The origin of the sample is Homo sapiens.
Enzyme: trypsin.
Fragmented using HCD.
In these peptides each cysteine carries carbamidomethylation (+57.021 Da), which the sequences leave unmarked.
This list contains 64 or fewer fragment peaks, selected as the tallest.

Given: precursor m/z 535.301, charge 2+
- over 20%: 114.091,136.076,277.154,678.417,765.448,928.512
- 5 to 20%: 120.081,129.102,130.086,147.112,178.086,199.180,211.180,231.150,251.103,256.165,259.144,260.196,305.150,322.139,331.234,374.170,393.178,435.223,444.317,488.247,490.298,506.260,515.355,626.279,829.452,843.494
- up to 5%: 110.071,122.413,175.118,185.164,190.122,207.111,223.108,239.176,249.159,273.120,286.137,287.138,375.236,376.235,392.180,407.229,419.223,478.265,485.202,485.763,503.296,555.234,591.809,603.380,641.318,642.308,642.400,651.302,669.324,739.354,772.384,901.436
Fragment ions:
147.112  y1+ +K
260.196  y2+ +L
331.234  y3+ +A
444.317  y4+ +L
515.355  y5+ +A
678.417  y6+ +Y
765.448  y7+ +S
928.512  y8+ +Y
305.150  b2+ +(+42.01)-VY
392.180  b3+ +S
626.279  b5+ +YA
129.102  y1-H2O+
130.086  y1-NH3+
287.138  b2-H2O+
374.170  b3-H2O+
114.091  a1+
277.154  a2+
223.108  int. YS-CO
251.103  int. YS
256.165  int. ALA
322.139  int. SYA
435.223  int. SYAL
485.202  int. YSYA
136.076  immonium Y
Proposed peptide: (+42.01)-VYSYALALK (prob. 99%)
Formula: C52H80N10O14
Theoretical neutral mass: 1068.5855 Da
Intensity explained: 71%
Backbone bonds with an ion: 8 of 8
From protein: ADP-sugar pyrophosphatase (NUDT5, Q9UKK9)
Position in protein: 197-205
Measured neutral mass: 1068.587 Da